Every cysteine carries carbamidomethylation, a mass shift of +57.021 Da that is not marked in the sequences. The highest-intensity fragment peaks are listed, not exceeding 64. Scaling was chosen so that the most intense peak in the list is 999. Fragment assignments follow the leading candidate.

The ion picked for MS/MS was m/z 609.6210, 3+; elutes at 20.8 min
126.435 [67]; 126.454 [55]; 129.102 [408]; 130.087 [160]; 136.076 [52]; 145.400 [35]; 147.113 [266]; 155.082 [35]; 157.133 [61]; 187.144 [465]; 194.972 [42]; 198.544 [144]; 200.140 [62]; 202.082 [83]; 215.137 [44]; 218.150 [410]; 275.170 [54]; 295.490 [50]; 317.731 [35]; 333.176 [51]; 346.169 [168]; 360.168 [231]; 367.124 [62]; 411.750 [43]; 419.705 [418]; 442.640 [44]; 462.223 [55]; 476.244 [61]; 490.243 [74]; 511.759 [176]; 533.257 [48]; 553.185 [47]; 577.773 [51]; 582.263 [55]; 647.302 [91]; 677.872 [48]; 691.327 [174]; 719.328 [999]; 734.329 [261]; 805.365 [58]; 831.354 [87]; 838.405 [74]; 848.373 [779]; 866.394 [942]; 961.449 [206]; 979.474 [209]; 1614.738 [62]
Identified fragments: y1 +K = 147.113; y2 +A = 218.150; y3 +D = 333.176; y4 +E = 462.223; y5 +A = 533.257; y6 +N = 647.302; y7 +S = 734.329; y8 +N = 848.373; y9 +I = 961.449; b4 = 582.263; b5 +H = 719.328; b5++ = 360.168; b6 +F = 866.394; b7 +I = 979.474; b7++ = 490.243; b13++ = 805.365; y1-H2O = 129.102; y1-NH3 = 130.087; y2-H2O = 200.140; y8-NH3 = 831.354; a5 = 691.327; a6 = 838.405; internal NS = 202.082; imm Y = 136.076
Match: FYRDHFINSNAEDAK, high, 99%
Elemental formula: C81H115N23O26
Calculated monoisotopic mass: 1825.8384 Da
Error: +1.5 ppm
Taxon: Sordaria macrospora

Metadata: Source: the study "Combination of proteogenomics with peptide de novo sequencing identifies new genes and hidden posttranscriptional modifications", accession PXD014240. Species of origin: Sordaria macrospora. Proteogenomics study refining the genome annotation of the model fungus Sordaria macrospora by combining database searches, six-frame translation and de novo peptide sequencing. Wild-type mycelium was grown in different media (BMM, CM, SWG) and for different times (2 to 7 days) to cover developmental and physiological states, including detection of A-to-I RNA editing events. The digestion used trypsin.